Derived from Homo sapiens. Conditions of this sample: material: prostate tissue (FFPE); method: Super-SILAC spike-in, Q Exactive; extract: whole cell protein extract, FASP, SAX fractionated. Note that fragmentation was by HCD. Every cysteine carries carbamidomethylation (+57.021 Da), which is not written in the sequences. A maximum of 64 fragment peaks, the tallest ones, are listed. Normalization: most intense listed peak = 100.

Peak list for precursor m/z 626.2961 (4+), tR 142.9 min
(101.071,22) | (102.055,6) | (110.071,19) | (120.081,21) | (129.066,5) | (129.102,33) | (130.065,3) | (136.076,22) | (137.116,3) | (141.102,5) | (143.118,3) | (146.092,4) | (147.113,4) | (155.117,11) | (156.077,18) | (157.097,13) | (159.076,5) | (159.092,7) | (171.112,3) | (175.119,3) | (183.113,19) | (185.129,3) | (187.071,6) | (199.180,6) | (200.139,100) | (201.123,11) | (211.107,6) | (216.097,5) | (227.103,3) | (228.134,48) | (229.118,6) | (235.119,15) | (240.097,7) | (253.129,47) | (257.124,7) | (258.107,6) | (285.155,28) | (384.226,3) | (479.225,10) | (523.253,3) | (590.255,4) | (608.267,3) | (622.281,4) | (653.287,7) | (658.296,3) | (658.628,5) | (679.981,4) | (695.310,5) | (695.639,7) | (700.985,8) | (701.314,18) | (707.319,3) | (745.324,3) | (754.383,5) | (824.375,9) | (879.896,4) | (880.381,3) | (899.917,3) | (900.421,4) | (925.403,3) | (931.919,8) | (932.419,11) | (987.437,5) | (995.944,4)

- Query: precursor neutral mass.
  The neutral mass is 2501.155 Da, from (m/z − 1.00728) × 4.

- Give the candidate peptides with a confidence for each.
  NLGVQQSQGWVHYM[Oxidation]IHEPEPH
P(correct): 99%
Next best: none found

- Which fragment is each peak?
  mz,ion
101.071,immonium Q
102.055,immonium E
110.071,immonium H
129.102,internal-GV-28
136.076,immonium Y
143.118,internal-LG-28
156.077,y1
157.097,internal-GV
159.092,immonium W
171.112,internal-LG
200.139,a2
211.107,b2-17
216.097,internal-QS
227.103,internal-EP
228.134,b2
235.119,y2-18
253.129,y2
257.124,internal-QQ
285.155,b3
384.226,b4
479.225,y4
590.255,y5-18
608.267,y5
653.287,y10^2
745.324,y6
824.375,y13^2
879.896,y14-17^2
899.917,y15-64^2
900.421,y15-64^2 iso1
931.919,y15^2
932.419,y15^2 iso1
987.437,y8-18
995.944,y16^2

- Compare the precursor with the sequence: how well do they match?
  The m/z calculates to 626.2959, so the error is +0.3 ppm.